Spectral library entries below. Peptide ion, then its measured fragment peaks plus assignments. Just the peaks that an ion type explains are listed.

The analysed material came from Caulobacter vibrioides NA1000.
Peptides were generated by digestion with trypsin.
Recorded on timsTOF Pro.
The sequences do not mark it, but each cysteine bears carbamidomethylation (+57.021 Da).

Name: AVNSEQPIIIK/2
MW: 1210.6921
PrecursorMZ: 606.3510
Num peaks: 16
324.229 7 internal PII
372.186 8 b4
373.282 10 y3
483.216 13 b5-H2O
512.786 11 y9-NH3^2
521.296 20 y9^2
583.416 88 y5
597.844 7 precursor-NH3^2
629.284 24 b6
694.442 34 y6-NH3
711.475 61 y6
839.426 9 b8
840.516 37 y7
927.549 51 y8
1023.573 37 y9-H2O
1041.590 100 y9
Probability correct: 0.99

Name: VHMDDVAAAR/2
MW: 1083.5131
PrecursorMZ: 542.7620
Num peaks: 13
237.130 15 b2
269.104 4 internal HM
368.172 4 b3
388.228 6 y4
483.205 5 b4
484.722 2 y9-NH3^2
487.299 19 y5
598.220 4 b5
602.323 14 y6
717.351 40 y7
848.390 89 y8
985.450 100 y9
1084.519 98 precursor
Probability correct: 0.99

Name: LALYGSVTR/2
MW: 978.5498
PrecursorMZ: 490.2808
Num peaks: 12
259.136 3 y2-NH3
277.152 3 internal LY
341.675 4 y6^2
398.219 4 y7^2
461.271 2 b4
462.262 4 y4
501.270 4 y5-H2O
519.287 86 y5
665.321 6 y6-NH3
682.350 100 y6
795.433 77 y7
866.472 26 y8
Probability correct: 0.99

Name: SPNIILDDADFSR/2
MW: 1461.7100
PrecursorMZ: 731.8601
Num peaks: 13
299.134 27 b3
384.224 20 a4
412.217 52 b4
508.278 20 b5-NH3
525.301 27 b5
595.285 15 y5
753.419 11 b7
825.332 65 y7
938.422 59 y8
1051.508 50 y9
1054.518 18 b10
1164.587 10 y10
1462.717 100 precursor
Probability correct: 0.99

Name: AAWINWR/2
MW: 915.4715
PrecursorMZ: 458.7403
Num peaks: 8
329.156 9 b3
361.199 5 y2
475.240 62 y3
571.294 7 y4-NH3
588.326 100 y4
757.372 16 y5-NH3
774.402 90 y5
845.443 13 y6
Probability correct: 0.99